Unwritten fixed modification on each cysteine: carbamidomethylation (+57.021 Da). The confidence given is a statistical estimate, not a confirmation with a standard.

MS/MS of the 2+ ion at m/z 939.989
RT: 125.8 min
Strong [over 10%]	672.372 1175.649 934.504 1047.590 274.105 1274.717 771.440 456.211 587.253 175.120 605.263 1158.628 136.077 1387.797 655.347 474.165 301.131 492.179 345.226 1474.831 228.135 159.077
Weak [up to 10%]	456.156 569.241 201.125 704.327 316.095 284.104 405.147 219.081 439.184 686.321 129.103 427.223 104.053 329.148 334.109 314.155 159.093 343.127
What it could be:
#1 SADMSLVQLYVPTEVAR, secure, 99%
Monoisotopic mass: 1877.9557 Da
Share of listed intensity explained: 86%
Cleavages seen: 12 of 16
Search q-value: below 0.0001
Source protein: V-type proton ATPase subunit a (VPH1, Q59R99)
Position in protein: 11-27
Residues whose order the peaks leave open: S1-A2, P12-E14, V15-A16
Peak assignments: 672.372 y6+, 1175.649 y10+, 934.504 y8+, 1047.590 y9+, 274.105 b3+, 1274.717 y11+, 771.440 y7+, 587.253 b6-H2O+, 175.120 y1+, 605.263 b6+, 1158.628 y10-NH3+, 136.077 imm(Y), 1387.797 y12+, 655.347 y6-NH3+, 474.165 b5-H2O+, 492.179 b5+, 345.226 y3+, 1474.831 y13+, 228.135 int VQ, 159.077 b2+, 201.125 int SL, 704.327 b7+, 405.147 b4+, 219.081 int MS, 686.321 b7-H2O+, 427.223 int VPTE, 104.053 imm(M), 334.109 int DMS

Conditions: This sample is of Candida albicans origin. The sample: material: isolated mitochondria; extract: FASP trypsin digest. The proteins were cleaved with trypsin. Acquisition details: instrument LTQ Orbitrap Elite, fragmentation HCD.